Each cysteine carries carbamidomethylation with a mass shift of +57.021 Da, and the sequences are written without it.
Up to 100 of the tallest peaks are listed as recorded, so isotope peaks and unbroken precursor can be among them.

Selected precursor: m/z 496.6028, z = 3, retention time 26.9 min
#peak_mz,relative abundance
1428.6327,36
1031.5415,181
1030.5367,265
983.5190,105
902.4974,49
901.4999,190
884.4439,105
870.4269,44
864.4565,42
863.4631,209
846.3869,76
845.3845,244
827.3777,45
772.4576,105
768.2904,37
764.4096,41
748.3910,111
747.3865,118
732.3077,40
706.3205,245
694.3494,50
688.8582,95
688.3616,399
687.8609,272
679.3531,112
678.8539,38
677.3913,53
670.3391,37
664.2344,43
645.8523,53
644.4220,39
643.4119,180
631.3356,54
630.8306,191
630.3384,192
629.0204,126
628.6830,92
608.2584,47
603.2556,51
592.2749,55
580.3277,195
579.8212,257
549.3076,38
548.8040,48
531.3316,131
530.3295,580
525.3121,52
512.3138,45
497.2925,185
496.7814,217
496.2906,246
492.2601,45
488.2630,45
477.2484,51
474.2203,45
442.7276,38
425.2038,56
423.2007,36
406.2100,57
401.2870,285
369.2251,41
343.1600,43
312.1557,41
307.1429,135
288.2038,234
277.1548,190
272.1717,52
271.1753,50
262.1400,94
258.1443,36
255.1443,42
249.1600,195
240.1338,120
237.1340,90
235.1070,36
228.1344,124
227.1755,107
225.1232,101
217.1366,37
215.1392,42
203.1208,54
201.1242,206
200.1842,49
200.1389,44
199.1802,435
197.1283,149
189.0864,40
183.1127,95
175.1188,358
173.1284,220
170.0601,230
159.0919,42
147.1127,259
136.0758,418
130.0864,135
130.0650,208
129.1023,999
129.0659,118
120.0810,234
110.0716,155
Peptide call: ISEKEEEIEIIR
Certainty: 99%
Theoretical neutral mass: 1486.7879 Da | Error: -0.9 ppm | Explained intensity: 38% | Backbone bonds with an ion: 11 of 11 | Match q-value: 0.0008 | Neutral mass: 1486.787 Da | Stretches of unproven order: none
Interpreted peaks: 173.1284 [a2] | 175.1188 [y1] | 183.1127 [b2-H2O] | 201.1242 [b2] | 271.1753 [y2-NH3] | 288.2038 [y2] | 312.1557 [b3-H2O] | 401.2870 [y3] | 423.2007 [b7++] | 474.2203 [int. SEKE] | 512.3138 [y4-H2O] | 530.3295 [y4] | 531.3316 [y4 13C] | 579.8212 [y9++] | 580.3277 [y9++ 13C] | 643.4119 [y5] | 678.8539 [y11-H2O++] | 679.3531 [y11-NH3++] | 687.8609 [y11++] | 688.3616 [y11++ 13C] | 688.8582 [y11++ 13C2] | 772.4576 [y6] | 827.3777 [b7-H2O] | 845.3845 [b7] | 846.3869 [b7 13C] | 901.4999 [y7] | 902.4974 [y7 13C] | 1030.5367 [y8] | 1031.5415 [y8 13C]

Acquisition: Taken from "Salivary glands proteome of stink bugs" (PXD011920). Recorded for this sample: material: salivary glands (mature females); extract: soluble protein, trypsin digest. Protease: trypsin. Note that the instrument was Q Exactive Plus.